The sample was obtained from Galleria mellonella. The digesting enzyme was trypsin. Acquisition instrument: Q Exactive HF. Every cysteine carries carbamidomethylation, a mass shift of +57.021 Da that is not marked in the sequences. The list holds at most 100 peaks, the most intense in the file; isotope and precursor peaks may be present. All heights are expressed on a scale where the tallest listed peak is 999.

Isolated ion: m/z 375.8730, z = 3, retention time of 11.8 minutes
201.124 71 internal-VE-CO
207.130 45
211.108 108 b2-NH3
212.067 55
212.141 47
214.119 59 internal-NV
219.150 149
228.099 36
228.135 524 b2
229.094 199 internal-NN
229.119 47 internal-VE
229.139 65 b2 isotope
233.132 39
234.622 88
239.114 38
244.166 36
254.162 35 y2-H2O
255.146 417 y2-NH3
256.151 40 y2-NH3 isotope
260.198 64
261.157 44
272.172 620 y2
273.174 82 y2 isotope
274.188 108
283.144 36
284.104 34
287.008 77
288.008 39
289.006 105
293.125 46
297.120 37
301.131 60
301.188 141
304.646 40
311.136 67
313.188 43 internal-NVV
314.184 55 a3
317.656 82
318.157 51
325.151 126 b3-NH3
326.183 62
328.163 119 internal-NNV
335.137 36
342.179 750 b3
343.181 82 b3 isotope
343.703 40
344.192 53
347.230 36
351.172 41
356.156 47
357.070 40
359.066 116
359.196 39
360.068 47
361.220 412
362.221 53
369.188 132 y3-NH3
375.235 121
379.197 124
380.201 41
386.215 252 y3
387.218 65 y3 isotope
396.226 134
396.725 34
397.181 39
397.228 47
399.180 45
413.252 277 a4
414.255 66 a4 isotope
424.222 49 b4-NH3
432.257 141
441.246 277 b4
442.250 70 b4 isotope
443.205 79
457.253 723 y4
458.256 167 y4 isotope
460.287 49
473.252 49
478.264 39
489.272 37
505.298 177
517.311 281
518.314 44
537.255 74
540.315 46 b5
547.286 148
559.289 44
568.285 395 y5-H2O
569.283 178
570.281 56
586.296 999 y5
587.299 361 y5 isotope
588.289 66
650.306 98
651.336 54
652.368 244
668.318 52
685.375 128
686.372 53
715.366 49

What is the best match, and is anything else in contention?
LNNVVEANPR, 99%

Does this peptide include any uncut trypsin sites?
There are none.

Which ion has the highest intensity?
The ion y5 gives the peak at m/z 586.296; it corresponds to the last 5 residues (EANPR), charge 1+.